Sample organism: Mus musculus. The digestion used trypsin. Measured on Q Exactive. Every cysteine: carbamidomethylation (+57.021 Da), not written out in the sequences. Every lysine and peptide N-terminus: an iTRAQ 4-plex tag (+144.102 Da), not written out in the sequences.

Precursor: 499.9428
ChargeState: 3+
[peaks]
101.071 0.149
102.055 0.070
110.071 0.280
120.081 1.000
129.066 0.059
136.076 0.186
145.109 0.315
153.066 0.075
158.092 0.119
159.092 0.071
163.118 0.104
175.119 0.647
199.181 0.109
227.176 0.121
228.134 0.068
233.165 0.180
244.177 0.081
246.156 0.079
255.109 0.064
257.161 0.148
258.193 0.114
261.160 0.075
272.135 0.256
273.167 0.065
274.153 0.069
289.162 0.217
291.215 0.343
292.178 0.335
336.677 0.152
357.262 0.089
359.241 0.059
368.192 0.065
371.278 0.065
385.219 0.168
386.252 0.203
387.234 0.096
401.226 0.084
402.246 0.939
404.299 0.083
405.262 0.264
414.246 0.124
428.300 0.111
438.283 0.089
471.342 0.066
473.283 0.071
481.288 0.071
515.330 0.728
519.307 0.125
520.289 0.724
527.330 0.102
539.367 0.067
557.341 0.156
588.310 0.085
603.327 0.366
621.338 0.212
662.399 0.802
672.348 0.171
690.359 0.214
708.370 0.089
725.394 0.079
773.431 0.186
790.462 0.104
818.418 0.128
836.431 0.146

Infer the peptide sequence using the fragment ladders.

The neutral mass of the precursor (m/z 499.9428, 3+) is 1496.807 Da.

y series | from C-terminus | start H2O + H+ (19.018):
y1 175.119: +156.101 = R
y2 289.162: +114.043 = N
y3 402.246: +113.084 = L/I
y4 515.330: +113.084 = L/I
y5 662.399: +147.069 = F
y6 790.462: +128.063 = Q
Last y -> MH+ (whole peptide): 707.35 = residues not identified by this step

b series, N-terminal end first, starting from the mass of a proton (1.007):
b1 292.178: +291.171 = F with the terminal +144.10
b2 405.262: +113.084 = L/I
b3 520.289: +115.027 = D
b4 621.338: +101.049 = T
b5 708.370: +87.032 = S
b6 836.431: +128.061 = Q

The peptide assignment is FIDTSQFILNR, for which the calculated mass is 1496.811 Da. The steps do not tell L from I, so the letters chosen there are not shown by the ladders.

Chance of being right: 99%
Assignments: Imm-Q = 101.071; Imm-F = 120.081; tag ion = 145.109; y1-NH3 = 158.092; y1 = 175.119; int. IL-CO = 199.181; int. IL = 227.176; int. LN = 228.134; int. FI-CO = 233.165; int. FI = 261.160; y2-NH3 = 272.135; y2 = 289.162; b1 = 292.178; y3-NH3 = 385.219; y3 = 402.246; b2 = 405.262; y4 = 515.330; b3 = 520.289; b4-H2O = 603.327; b4 = 621.338; y5 = 662.399; b5-H2O = 690.359; b5 = 708.370; y6-NH3 = 773.431; y6 = 790.462; b6-H2O = 818.418; b6 = 836.431